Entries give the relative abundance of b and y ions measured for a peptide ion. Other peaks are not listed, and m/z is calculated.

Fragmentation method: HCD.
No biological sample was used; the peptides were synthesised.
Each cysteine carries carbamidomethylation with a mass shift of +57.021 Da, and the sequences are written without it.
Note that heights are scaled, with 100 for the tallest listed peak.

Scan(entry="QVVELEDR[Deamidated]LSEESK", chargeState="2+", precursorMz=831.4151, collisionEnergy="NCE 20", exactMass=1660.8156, ms2={147.113: (14, "y(1)"), 228.134: (84, "b(2)"), 234.145: (47, "y(2)"), 327.203: (48, "b(3)"), 363.187: (36, "y(3)"), 456.245: (35, "b(4)"), 492.230: (40, "y(4)"), 569.329: (31, "b(5)"), 579.262: (100, "y(5)"), 603.796: (9, "y(10)++"), 650.325: (1, "b(11)++"), 668.317: (28, "y(11)++"), 692.346: (45, "y(6)"), 698.372: (24, "b(6)"), 717.852: (32, "y(12)++"), 767.386: (3, "y(13)++"), 813.399: (27, "b(7)"), 849.431: (23, "y(7)"), 964.458: (57, "y(8)"), 970.484: (11, "b(8)"), 1083.568: (27, "b(9)"), 1093.501: (73, "y(9)"), 1170.600: (11, "b(10)"), 1206.585: (50, "y(10)"), 1299.643: (8, "b(11)"), 1335.627: (53, "y(11)"), 1428.685: (11, "b(12)"), 1434.696: (61, "y(12)"), 1515.717: (5, "b(13)"), 1533.764: (1, "y(13)")})

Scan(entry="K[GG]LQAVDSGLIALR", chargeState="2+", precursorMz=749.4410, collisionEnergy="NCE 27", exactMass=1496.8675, ms2={175.119: (8, "y(1)"), 288.203: (5, "y(2)"), 356.229: (40, "b(2)"), 359.240: (15, "y(3)"), 472.324: (7, "y(4)"), 484.288: (37, "b(3)"), 555.325: (19, "b(4)"), 571.830: (2, "y(11)++"), 585.408: (2, "y(5)"), 642.430: (7, "y(6)"), 654.393: (29, "b(5)"), 729.462: (22, "y(7)"), 769.420: (8, "b(6)"), 844.489: (63, "y(8)"), 856.452: (3, "b(7)"), 913.474: (2, "b(8)"), 943.557: (43, "y(9)"), 1014.594: (71, "y(10)"), 1026.558: (5, "b(9)"), 1139.642: (8, "b(10)"), 1142.653: (100, "y(11)"), 1210.679: (3, "b(11)"), 1255.737: (15, "y(12)"), 1323.763: (4, "b(12)")})

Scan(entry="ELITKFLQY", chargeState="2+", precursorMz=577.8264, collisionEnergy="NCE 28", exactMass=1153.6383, ms2={182.081: (85, "y(1)"), 243.134: (71, "b(2)"), 310.140: (21, "y(2)"), 356.218: (9, "b(3)"), 423.224: (4, "y(3)"), 456.763: (7, "y(7)++"), 457.266: (7, "b(4)"), 487.289: (2, "b(8)++"), 570.292: (5, "y(4)"), 585.361: (5, "b(5)"), 698.387: (31, "y(5)"), 732.429: (11, "b(6)"), 799.435: (100, "y(6)"), 845.513: (19, "b(7)"), 912.519: (87, "y(7)"), 973.572: (18, "b(8)"), 1025.603: (2, "y(8)")})

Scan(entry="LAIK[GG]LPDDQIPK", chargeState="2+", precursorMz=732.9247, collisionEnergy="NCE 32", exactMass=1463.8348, ms2={147.113: (6, "y(1)"), 185.128: (19, "b(2)"), 244.166: (58, "y(2)"), 298.213: (6, "b(3)"), 357.250: (4, "y(3)"), 485.308: (6, "y(4)"), 540.350: (20, "b(4)"), 584.322: (8, "y(9)++"), 600.335: (9, "y(5)"), 640.864: (11, "y(10)++"), 653.434: (18, "b(5)"), 715.362: (4, "y(6)"), 812.415: (100, "y(7)"), 925.499: (54, "y(8)"), 1108.600: (5, "b(9)"), 1167.637: (17, "y(9)"), 1221.684: (4, "b(10)"), 1280.721: (4, "y(10)")})